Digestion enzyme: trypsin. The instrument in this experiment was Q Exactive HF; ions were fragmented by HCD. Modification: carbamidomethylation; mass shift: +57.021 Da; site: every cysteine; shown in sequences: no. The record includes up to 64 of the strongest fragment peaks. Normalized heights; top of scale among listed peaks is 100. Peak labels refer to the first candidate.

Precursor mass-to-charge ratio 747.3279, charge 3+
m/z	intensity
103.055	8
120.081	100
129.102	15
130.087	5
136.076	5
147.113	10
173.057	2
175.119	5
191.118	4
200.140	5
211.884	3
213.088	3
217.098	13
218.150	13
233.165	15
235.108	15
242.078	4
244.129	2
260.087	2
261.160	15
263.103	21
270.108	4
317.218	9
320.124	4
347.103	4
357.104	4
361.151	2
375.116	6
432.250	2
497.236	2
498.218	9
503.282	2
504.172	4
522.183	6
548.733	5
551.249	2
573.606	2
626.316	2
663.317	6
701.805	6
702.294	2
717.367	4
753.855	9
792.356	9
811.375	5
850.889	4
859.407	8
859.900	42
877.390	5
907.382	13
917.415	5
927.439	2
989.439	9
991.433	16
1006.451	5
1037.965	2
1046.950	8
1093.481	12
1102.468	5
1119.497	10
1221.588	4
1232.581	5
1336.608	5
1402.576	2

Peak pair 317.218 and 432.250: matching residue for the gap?
Measured gap 115.032 versus residue mass 115.027: a match to aspartate (D).

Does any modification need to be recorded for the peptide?
Yes, this peptide has deamidation on N7.

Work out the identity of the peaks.
147.11 = y1, 218.15 = y2, 317.22 = y3, 432.25 = y4, 503.28 = y5, 663.32 = y6, 792.36 = y7, 907.38 = y8, 1006.45 = y9, 1093.48 = y10, 1221.59 = y11, 1336.61 = y12, 753.86 = y14++, 811.38 = y15++, 859.90 = y16++, 917.42 = y17++, 989.44 = y19++, 1046.95 = y20++, 263.10 = b2, 320.12 = b3, 522.18 = b5, 129.10 = y1-H2O, 130.09 = y1-NH3, 200.14 = y2-H2O, 850.89 = y16-H2O++, 504.17 = b5-H2O, 235.11 = a2, 173.06 = internal DG, 213.09 = internal DP, 242.08 = internal DGS-H2O, 244.13 = internal DK, 260.09 = internal DGS, 270.11 = internal PN(+0.98)G, 347.10 = internal CAD, 375.12 = internal DGSD, 498.22 = internal PN(+0.98)GLD, 626.32 = internal PN(+0.98)GLDK, 120.08 = imm F

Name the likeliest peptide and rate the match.
1) FDGSDPN(+0.98)GLDKSVDECADVAK 98%

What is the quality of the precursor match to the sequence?
The deviation from the calculated m/z of 747.3268 is +1.4 ppm.

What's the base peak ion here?
Assignment for m/z 120.081: imm F, i.e. the immonium ion of phenylalanine.

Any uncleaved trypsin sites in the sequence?
Missed cleavages: 1; C-terminal to K11.

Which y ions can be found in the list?
y1, y2, y3, y4, y5, y6, y7, y8, y9, y10, y11, y12, y14, y15, y16, y17, y19 and y20.